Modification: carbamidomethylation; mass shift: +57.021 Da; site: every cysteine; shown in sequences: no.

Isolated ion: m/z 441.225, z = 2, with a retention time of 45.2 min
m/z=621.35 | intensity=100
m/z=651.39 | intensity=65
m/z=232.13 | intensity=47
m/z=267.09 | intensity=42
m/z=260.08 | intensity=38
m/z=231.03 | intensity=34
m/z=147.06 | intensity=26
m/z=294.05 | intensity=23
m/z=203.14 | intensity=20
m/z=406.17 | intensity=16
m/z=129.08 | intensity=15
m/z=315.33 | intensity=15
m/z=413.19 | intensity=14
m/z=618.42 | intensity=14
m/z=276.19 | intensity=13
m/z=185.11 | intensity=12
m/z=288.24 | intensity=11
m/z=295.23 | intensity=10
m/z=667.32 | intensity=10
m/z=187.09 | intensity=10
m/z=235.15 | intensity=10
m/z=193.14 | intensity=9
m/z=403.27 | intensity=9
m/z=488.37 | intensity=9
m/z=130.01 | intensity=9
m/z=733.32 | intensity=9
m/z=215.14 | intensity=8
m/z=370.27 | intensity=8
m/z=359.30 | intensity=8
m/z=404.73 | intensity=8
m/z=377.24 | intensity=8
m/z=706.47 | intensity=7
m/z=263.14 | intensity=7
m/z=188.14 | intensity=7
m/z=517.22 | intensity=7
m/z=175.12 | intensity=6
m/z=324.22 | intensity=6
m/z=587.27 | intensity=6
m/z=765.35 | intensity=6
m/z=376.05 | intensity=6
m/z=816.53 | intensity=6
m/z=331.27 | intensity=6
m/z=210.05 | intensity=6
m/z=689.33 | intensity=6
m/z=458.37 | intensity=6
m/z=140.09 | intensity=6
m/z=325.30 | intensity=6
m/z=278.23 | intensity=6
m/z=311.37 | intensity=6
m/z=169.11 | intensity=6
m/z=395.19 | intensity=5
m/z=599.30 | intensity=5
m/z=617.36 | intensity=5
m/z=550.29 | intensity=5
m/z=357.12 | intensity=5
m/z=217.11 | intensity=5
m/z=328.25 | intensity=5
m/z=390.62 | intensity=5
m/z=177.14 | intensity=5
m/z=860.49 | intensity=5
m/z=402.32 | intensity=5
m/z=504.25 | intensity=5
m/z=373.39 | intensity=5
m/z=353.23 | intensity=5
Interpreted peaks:
175.12,y1
288.24,y2
359.30,y3
488.37,y4
651.39,y5
231.03,b2
376.05,b3-H2O
689.33,b6-H2O
203.14,a2
Hits: {"TEYEALR": 0.99}
Mods: none; Chemical formula: C38H60N10O14; Monoisotopic mass: 880.4290 Da; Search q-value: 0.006; Protein match: 60S ribosomal protein L10, putative (CGC20_9400, A0A3S5H5C4); Protein positions: 179-185; Taxon: Leishmania donovani; Stretches of unproven order: T1-E2

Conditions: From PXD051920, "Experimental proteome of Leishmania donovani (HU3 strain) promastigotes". Sampled organism(s): Leishmania donovani. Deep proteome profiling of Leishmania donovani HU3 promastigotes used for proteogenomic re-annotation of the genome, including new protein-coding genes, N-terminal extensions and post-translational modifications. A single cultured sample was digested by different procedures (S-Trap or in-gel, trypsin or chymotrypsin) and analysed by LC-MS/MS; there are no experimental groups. The protease here was trypsin. Mass spectrometer used: LTQ Orbitrap Velos. Fragments were measured at unit resolution, so match them within 0.5 m/z.